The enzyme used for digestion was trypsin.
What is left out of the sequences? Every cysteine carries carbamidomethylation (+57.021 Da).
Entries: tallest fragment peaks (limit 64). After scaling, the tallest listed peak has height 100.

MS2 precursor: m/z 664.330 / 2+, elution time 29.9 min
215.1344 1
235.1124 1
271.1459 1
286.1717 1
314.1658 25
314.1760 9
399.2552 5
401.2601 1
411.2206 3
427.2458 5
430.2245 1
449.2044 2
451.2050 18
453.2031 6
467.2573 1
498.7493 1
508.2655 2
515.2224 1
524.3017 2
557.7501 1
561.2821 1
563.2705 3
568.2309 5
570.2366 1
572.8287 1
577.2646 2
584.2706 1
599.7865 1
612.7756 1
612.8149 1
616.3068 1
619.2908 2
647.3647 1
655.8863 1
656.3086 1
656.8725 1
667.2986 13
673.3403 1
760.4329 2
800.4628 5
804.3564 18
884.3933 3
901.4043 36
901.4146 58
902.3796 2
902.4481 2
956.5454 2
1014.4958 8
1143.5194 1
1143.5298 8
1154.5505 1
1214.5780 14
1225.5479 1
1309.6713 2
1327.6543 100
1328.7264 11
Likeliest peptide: LAEIPHVDYDR [99%]
Modified residues: none
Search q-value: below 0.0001
Neutral mass: 1326.645 Da
Order not shown by the fragments: Y9-D10
Peak labels: 286.1717 is a3, 314.1658 is int. AEI, 314.1760 is b3, 399.2552 is a4, 411.2206 is int. AEIP, 427.2458 is b4, 451.2050 is y7 2+, 453.2031 is y3, 498.7493 is y8-H2O 2+, 515.2224 is int. HVDY, 524.3017 is b5, 563.2705 is y9-H2O 2+, 568.2309 is y4, 577.2646 is b10 2+, 667.2986 is y5, 760.4329 is b7, 804.3564 is y6, 884.3933 is y7-NH3, 901.4146 is y7, 1014.4958 is y8, 1143.5298 is y9, 1214.5780 is y10, 1327.6543 is parent